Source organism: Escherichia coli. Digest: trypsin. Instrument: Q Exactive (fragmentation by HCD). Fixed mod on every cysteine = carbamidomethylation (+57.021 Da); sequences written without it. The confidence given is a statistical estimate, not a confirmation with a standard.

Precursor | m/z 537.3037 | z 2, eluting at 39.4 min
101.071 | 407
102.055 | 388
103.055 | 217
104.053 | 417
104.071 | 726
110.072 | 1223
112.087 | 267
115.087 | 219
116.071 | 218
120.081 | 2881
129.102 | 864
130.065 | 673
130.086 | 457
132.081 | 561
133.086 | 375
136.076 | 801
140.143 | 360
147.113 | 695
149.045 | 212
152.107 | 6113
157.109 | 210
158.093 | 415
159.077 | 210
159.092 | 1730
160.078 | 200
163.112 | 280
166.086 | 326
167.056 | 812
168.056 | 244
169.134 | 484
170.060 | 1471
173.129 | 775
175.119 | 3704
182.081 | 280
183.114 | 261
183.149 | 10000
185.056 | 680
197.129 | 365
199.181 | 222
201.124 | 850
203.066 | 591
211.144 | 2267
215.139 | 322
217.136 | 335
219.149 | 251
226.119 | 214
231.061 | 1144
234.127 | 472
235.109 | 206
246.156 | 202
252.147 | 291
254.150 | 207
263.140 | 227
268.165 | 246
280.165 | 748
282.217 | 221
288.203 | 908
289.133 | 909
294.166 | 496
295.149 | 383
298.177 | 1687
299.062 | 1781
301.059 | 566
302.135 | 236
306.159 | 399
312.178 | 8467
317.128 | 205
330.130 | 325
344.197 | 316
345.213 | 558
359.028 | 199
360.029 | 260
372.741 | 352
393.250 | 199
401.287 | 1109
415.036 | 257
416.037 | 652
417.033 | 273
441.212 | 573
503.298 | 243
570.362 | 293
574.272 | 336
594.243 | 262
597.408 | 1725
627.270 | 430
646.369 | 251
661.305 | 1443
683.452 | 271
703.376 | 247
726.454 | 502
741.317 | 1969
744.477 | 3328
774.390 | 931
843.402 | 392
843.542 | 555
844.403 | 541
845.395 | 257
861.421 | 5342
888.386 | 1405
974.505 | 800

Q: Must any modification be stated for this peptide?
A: Yes; crotonylation on K5.

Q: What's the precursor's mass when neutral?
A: The expression (m/z − 1.00728) × 2 evaluates to 1072.593 Da.

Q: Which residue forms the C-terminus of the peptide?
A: R = arginine.

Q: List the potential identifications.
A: DDVFK[+68.0262]LLR (0.99)

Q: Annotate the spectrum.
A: 175.119 -> y(1), 744.477 -> y(5), 120.081 -> imm(F), 597.408 -> y(4), 231.061 -> b(2), 401.287 -> y(3), 288.203 -> y(2), 203.066 -> a(2), 843.542 -> y(6), 158.093 -> y(1)-NH3, 372.741 -> y(5)++, 330.130 -> b(3), 112.087 -> imm(R-NH3), 302.135 -> a(3), 157.109 -> y(1)-H2O

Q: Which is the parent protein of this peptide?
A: Ribosomal RNA large subunit methyltransferase I (rlmI, Q8XD85), residues 278 to 285.

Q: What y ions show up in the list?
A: y1, y2, y3, y4, y5 and y6.

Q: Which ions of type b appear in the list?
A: b2 and b3.

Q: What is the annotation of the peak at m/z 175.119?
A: Ion: y(1). m/z: 175.119. Corresponds to the last residue (R), charge 1+.